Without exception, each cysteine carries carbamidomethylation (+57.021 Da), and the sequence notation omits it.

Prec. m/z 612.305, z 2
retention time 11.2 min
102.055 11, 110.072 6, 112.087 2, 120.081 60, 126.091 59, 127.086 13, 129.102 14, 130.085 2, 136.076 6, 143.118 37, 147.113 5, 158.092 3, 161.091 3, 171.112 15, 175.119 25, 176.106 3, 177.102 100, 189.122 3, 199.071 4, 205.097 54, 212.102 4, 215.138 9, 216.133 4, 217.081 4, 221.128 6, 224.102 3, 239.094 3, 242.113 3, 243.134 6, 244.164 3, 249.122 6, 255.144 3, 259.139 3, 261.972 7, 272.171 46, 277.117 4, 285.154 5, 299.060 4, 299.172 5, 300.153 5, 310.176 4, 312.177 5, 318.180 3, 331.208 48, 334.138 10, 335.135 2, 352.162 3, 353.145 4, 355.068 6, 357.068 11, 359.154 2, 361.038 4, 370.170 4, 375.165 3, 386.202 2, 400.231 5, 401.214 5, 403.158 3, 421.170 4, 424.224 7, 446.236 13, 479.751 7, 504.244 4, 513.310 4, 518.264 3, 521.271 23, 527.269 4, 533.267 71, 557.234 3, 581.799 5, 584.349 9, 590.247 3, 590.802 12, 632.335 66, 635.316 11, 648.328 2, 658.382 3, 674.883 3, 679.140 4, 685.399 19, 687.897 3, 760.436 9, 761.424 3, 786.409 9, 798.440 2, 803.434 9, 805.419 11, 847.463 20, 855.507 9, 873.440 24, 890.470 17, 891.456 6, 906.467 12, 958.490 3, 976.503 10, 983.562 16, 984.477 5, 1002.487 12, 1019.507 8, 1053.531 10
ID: GFESK(+43.01)VSDGVR [probable]
Molecular formula: C51H82N16O19
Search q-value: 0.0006
Protein's organism: Streptomyces coelicolor
Measured neutral mass: 1222.595 Da
Order taken from the database: G1-F2, G9-V10
Labelled peaks: 102.06 (immonium E), 112.09 (immonium R-NH3), 120.08 (immonium F), 158.09 (y1-NH3), 175.12 (y1), 177.10 (a2), 199.07 (internal ES-H2O), 205.10 (b2), 217.08 (internal ES), 249.12 (internal FE-CO), 259.14 (internal SK(+43.01)), 277.12 (internal FE), 331.21 (y3), 334.14 (b3), 359.15 (internal VSDG), 403.16 (b4-H2O), 421.17 (b4), 446.24 (y4), 533.27 (y5), 632.34 (y6), 786.41 (y7-NH3), 803.43 (y7), 873.44 (y8-NH3), 890.47 (y8), 1002.49 (y9-NH3), 1019.51 (y9)

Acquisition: Organism of origin: Streptomyces coelicolor. The study maps lysine acetylation and succinylation in Streptomyces coelicolor and tests how deleting the sirtuin-type deacylases CobB1 and CobB2 changes them. Wild type was profiled for the acetylome, and wild type, ∆SccobB1 and ∆SccobB2 were quantified in three biological replicates after antibody enrichment of acetylated or succinylated peptides. Sample details: strain: M145; material: mycelium cells; medium: TSB with 50 mM glucose; time: log phase, 2 days. The protease here was trypsin. Setup: Q Exactive HF-X, HCD.